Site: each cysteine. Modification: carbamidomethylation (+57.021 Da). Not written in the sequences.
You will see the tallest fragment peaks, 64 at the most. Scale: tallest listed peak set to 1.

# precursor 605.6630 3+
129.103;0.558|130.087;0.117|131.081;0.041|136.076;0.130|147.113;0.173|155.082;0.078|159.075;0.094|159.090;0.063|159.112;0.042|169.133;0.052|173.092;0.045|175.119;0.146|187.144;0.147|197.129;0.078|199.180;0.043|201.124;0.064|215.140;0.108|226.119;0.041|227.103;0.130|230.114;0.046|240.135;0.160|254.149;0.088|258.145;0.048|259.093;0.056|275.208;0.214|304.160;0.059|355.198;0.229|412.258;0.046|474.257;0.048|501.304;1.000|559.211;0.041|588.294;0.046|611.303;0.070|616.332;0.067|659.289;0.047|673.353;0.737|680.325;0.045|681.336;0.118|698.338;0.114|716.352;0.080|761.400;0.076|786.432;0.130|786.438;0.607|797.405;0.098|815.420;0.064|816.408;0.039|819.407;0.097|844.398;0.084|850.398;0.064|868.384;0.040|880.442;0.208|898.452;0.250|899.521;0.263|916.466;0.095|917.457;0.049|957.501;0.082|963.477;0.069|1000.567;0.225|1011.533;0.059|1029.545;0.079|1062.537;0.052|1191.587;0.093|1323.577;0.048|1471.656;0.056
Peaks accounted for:
147.113	y1
275.208	y2
501.304	y4
616.332	y5
673.353	y6
786.438	y7
899.521	y8
1000.567	y9
258.145	b2
716.352	b6
815.420	b7
916.466	b8
1029.545	b9
129.103	y1-H2O
130.087	y1-NH3
240.135	b2-H2O
611.303	b5-H2O
698.338	b6-H2O
797.405	b7-H2O
898.452	b8-H2O
1011.533	b9-H2O
187.144	internal-TL-CO
197.129	internal-TL-H2O
201.124	internal-LS
215.140	internal-TL
227.103	internal-PE
259.093	internal-EE
355.198	internal-PEK
Candidates:
  EKEELSVTLLGDPEKK | 99%
Modified residues: none | Molecular formula: C79H135N19O29 | Theoretical neutral mass: 1813.9673 Da | Cleavages seen: 10 of 15 | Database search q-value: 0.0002 | Protein match: thioredoxin-dependent peroxiredoxin (bcp2, A0ABY3Z5G8) | Location: 84-99 | Measured neutral mass: 1813.967 Da | Residues whose order the peaks leave open: E1-K2, E3-S6, P13-E14

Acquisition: Species of origin: Streptomyces rimosus subsp. rimosus. Experimental condition: material: cells. The proteins underwent trypsin digestion. Instrument: Q Exactive HF. The peak lists were processed by MaxQuant, which moves fragments of known charge to their 1+ m/z.